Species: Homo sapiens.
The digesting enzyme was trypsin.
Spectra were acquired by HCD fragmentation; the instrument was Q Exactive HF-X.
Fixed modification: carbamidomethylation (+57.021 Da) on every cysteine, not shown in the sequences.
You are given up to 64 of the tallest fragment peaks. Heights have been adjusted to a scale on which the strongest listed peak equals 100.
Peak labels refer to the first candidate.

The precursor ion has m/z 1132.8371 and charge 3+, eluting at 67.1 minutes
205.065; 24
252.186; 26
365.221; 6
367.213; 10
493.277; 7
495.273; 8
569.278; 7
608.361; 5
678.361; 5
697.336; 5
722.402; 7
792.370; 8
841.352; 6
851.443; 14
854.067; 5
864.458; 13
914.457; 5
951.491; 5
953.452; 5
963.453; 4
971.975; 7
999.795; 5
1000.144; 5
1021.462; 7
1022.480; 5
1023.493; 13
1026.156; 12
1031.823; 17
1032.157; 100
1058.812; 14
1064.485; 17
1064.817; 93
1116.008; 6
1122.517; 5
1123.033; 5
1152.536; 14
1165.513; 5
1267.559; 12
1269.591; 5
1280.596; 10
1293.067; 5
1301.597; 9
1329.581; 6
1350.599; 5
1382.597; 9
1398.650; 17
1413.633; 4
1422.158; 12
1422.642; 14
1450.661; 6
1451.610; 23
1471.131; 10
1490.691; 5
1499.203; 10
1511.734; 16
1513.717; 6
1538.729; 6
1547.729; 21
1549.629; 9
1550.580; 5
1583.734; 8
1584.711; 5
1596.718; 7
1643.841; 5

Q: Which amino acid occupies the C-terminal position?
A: The residue is lysine (K).

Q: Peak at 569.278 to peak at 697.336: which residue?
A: Gap 128.058: glutamine (Q), residue mass 128.059.

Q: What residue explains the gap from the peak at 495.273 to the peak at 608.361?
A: The gap equals 113.088 and corresponds to leucine or isoleucine (L/I), which has a residue mass of 113.084.

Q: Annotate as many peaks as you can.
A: 252.186 y(2), 367.213 y(3), 495.273 y(4), 608.361 y(5), 722.402 y(6), 851.443 y(7), 1023.493 y(9), 1152.536 y(10), 1267.559 y(11), 1382.597 y(12), 841.352 y(14)++, 1350.599 y(25)++, 1596.718 y(30)++, 1064.817 y(30)+++, 205.065 b(2), 569.278 b(6), 697.336 b(7), 1451.610 b(28)++, 1583.734 y(14)-H3PO4, 792.370 y(14)-H3PO4++, 1116.008 y(21)-H3PO4++, 1301.597 y(25)-H3PO4++, 1422.158 y(27)-H3PO4++, 1450.661 y(28)-H3PO4++, 1499.203 y(29)-H3PO4++, 1547.729 y(30)-H3PO4++, 1584.711 b(17)-H2O, 365.221 int. PPGL, 493.277 int. PPGLQ

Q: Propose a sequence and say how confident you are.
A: GM[+15.9949]PPGLQGQSVSSGSSEIK[+4.0251]S[+79.9663]DDEGDENLQDTK[+4.0251]
Estimated confidence: 0.90
Alternative assignments: nothing close